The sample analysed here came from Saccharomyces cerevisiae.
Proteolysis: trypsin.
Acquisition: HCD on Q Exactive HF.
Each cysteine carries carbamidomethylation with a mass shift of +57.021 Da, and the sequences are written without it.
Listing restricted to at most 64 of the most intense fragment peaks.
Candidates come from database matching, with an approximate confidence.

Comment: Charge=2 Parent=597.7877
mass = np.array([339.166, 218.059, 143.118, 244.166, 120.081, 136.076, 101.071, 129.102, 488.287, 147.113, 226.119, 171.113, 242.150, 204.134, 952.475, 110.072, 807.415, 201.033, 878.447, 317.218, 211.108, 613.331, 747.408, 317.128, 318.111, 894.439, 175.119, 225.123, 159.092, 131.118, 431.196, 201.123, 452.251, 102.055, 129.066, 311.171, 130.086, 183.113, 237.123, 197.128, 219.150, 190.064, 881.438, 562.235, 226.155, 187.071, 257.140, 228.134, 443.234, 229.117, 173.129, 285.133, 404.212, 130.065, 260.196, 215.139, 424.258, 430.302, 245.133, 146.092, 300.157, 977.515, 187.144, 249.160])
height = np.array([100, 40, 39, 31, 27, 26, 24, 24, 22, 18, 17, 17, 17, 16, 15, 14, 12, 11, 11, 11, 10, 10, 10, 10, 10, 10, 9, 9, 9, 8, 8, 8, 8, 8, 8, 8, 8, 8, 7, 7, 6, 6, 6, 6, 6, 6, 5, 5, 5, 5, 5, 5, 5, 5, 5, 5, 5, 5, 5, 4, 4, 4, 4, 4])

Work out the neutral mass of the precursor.
A neutral mass of 1193.561 Da follows from (m/z − 1.00728) × 2.

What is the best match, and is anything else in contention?
* GCVMGEMLIGK 0.99

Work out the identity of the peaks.
| m/z | ion |
|---|---|
| 147.113 | y1 +K |
| 204.134 | y2 +G |
| 317.218 | y3 +I |
| 430.302 | y4 +L |
| 747.408 | y7 +GEM |
| 878.447 | y8 +M |
| 977.515 | y9 +V |
| 218.059 | b2 +GC |
| 317.128 | b3 +V |
| 129.102 | y1-H2O |
| 130.086 | y1-NH3 |
| 190.064 | a2 |
| 102.055 | E immonium |